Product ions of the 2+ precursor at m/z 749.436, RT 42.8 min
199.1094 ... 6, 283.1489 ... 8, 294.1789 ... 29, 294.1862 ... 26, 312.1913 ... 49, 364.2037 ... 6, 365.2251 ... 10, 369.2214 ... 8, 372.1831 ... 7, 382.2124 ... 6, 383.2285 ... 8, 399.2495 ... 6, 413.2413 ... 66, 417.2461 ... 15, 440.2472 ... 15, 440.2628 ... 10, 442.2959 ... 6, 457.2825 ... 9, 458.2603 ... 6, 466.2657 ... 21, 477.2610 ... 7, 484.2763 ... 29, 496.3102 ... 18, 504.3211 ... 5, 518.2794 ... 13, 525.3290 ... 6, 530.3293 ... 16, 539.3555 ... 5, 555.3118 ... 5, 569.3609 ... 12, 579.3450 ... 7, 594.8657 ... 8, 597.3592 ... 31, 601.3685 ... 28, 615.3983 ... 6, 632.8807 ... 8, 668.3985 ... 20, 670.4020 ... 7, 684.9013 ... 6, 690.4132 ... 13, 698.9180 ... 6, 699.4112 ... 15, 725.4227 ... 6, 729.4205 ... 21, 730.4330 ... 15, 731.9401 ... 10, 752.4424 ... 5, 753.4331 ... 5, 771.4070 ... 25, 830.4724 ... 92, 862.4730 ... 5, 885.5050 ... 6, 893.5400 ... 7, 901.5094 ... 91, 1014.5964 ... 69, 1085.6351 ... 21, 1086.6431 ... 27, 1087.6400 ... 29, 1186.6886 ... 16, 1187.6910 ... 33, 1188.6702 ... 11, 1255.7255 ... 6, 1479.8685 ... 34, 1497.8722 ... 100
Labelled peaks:
417.2461 → y3 +LER
530.3293 → y4 +I
601.3685 → y5 +A
729.4205 → y6 +Q
830.4724 → y7 +T
901.5094 → y8 +A
1014.5964 → y9 +L
1085.6351 → y10 +A
1186.6886 → y11 +T
698.9180 → y13^2+ +PL
199.1094 → b2 +TP
312.1913 → b3 +L
413.2413 → b4 +T
484.2763 → b5 +A
597.3592 → b6 +L
668.3985 → b7 +A
294.1789 → b3-18
466.2657 → b5-18
579.3450 → b6-18
1497.8722 → precursor
383.2285 → internal PLTA
496.3102 → internal PLTAL
1086.6431 → y10 isotope
1087.6400 → y10 2nd isotope
Sequence: TPLTALATQAILER [99%]
Bond coverage: 11 of 13
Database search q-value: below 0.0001
Protein: aldehyde dehydrogenase (NAD(+)) (CCNA_01274, A0A0H3C7Q9)
Position in protein: 187-200
Precursor neutral mass: 1496.857 Da
Residues the ladder does not order: L12-R14

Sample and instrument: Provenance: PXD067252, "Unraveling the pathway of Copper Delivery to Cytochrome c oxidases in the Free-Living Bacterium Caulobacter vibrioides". Sample source (organism): Caulobacter vibrioides NA1000. Conditions of this sample: strain: NA1000; material: whole cells. Digestion protease: trypsin. Acquired on timsTOF Pro.